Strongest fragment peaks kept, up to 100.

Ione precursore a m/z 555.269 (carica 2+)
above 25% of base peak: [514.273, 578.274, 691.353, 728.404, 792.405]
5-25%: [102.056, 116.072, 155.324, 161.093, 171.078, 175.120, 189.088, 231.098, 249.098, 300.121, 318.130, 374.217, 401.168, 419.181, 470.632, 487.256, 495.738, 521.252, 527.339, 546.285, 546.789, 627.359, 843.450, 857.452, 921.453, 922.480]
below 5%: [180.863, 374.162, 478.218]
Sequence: TSETIGM[+15.9949]AQR [near certain]
Elemental formula: C43H76N14O18S; Calculated mass: 1108.5183 Da; Matched intensity: 86%; Bond coverage: 7 of 9; Neutral mass: 1108.523 Da
Identified fragments: y5+ = 578.274, y5-CH4SO+ = 514.273, y7+ = 792.405, y6+ = 691.353, y7-CH4SO+ = 728.404, b2+ = 189.088, b2-H2O+ = 171.078, b3-H2O+ = 300.121, y6-CH4SO+ = 627.359, a2+ = 161.093, y8+ = 921.453, y8-CH4SO+ = 857.452, y1+ = 175.120, imm E = 102.056, b4-H2O+ = 401.168, y4+ = 521.252, b3+ = 318.130, y3+ = 374.217, b4+ = 419.181, y9-H2O++ = 495.738, internal-ET = 231.098

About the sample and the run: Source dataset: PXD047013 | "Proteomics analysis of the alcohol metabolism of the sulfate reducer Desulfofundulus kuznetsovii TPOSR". Taxon: Desulfofundulus sp. TPOSR. Experimental condition: strain: TPOSR (DSM 110707); genome: GCF_011393055.1; material: cells; treatment: lactate (20 mM) as electron donor; time: mid-exponential phase. Protease used: trypsin. Instrument and fragmentation method: Orbitrap Exploris 480, HCD.